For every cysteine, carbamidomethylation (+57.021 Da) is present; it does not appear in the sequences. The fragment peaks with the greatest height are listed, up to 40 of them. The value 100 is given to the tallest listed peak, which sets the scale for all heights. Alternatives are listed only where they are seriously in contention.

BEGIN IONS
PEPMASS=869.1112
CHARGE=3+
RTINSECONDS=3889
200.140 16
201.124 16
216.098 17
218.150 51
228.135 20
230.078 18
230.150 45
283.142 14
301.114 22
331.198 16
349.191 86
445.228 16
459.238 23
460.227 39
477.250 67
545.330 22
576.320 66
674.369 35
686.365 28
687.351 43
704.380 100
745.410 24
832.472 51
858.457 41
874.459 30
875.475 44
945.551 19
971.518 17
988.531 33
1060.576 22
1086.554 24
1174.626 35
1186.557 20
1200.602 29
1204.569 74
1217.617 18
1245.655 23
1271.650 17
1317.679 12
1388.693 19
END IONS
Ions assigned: nothing assigned
Candidates: not identified

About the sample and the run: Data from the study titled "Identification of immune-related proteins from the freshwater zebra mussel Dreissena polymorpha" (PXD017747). organism=Dreissena polymorpha. Enzyme: trypsin. The mass spectrometer used for acquisition was Q Exactive HF.